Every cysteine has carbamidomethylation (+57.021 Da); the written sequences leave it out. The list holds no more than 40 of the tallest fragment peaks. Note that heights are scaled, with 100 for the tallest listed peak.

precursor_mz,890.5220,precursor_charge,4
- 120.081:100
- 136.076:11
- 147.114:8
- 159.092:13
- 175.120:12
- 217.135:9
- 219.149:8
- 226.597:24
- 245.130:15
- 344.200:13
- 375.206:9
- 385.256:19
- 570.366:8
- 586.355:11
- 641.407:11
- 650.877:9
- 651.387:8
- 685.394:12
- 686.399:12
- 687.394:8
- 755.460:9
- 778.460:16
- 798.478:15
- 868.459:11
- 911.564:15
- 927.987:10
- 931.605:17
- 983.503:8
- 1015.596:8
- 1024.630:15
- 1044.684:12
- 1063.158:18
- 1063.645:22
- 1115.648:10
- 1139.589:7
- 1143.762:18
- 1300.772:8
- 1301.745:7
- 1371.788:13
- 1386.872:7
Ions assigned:
  175.120 y1
  385.256 y3
  1300.772 y11
  650.877 y11++
  1371.788 y12
  686.399 y12++
  778.460 y14++
  685.394 b6
  798.478 b7
  911.564 b8
  1115.648 b10
  217.135 PF-CO internal
  245.130 PF internal
  344.200 PFV internal
  570.366 PFVIL internal
  641.407 PFVILA internal
  120.081 Imm-F
  136.076 Imm-Y
  159.092 Imm-W
Best candidate: TPLPYIIIFGMSTPFVILAIAFANGWIKVPIR
Probability correct: 90%
Lower-ranked matches: none
Modifications: none; Molecular formula: C176H272N38O38S; Calculated monoisotopic mass: 3558.0240 Da; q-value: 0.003; Precursor neutral mass: 3558.059 Da

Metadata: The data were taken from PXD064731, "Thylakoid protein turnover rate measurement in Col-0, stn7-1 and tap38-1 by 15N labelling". Taxonomy: Arabidopsis thaliana. Conditions of this sample: strain: Col-0; genotype: wild type; treatment: 15N metabolic labelling. Protease for the digest: trypsin. Tandem mass spectra were obtained on Orbitrap Exploris 240 by means of HCD fragmentation.